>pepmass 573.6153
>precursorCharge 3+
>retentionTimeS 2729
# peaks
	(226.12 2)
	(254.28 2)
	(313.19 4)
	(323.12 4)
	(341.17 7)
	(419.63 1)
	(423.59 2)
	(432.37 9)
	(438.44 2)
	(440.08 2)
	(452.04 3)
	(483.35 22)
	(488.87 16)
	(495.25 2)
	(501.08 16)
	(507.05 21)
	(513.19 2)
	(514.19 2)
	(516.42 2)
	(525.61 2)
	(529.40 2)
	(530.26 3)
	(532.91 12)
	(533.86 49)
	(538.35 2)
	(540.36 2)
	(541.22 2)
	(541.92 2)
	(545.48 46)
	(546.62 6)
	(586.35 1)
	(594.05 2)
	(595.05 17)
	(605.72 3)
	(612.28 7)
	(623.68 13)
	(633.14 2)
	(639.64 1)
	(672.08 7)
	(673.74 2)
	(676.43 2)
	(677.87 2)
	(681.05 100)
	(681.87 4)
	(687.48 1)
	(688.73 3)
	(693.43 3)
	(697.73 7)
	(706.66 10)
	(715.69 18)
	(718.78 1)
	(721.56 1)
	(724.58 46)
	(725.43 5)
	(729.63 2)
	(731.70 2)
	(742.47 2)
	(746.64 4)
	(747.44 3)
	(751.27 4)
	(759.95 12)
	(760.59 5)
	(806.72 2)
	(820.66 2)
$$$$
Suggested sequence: EAASN(deam)GVLIQMEKGDR
ID confidence: 95%
Runners-up: -
Molecular formula: C70H119N21O27S
Theoretical neutral mass: 1717.8305 Da
Mass error: -3.7 ppm
Share of listed intensity explained: 65%
Bonds covered: 8 of 15
Neutral mass: 1717.824 Da
Order taken from the database: E1-A2, Q10-R16
Matched peaks:
y12^2	681.05
y13^2	724.58
y9^2	545.48
y13^3	483.35
y14^3	507.05
b14^2 or y13-H2O^2	715.69
y10^2	595.05
y8^2	488.87
y14-H2O^3	501.08
y11^2	623.68
y14^2	759.95
y7^2	432.37
b7-H2O	612.28
b4-H2O	341.17
b6-NH3	514.19

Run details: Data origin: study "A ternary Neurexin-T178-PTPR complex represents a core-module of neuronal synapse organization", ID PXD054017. The study's record names Mus musculus and Rattus norvegicus. Conditions of this sample: material: brain membrane fraction; treatment: affinity purification with anti-NRX3; method: Orbitrap Elite, CID top10. Protein cleavage by trypsin. MS2 fragmentation method: CID. Fragment masses are of low resolution, good to about 0.5 m/z.